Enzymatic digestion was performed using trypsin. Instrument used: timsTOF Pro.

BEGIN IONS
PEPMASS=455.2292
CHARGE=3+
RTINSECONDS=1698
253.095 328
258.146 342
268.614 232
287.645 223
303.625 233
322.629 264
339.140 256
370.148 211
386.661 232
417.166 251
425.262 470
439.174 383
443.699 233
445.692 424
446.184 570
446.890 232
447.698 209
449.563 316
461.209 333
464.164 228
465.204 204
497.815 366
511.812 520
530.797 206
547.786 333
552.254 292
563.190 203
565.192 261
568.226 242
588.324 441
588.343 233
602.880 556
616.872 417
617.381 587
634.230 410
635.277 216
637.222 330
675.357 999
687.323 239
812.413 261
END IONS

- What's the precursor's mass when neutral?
  Subtract 1.00728 from the m/z and multiply the result by 3: 1362.666 Da.

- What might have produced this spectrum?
  1) DHWIHSYLHR 99%

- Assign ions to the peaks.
  y3+ at 425.262; y4+ at 588.324; y5+ at 675.357; y6+ at 812.413; b2+ at 253.095; b3+ at 439.174; b4+ at 552.254; y8-NH3++ at 547.786; b7-H2O++ at 461.209

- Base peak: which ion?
  It is y5+ at m/z 675.357: the last 5 residues (SYLHR), charge 1+.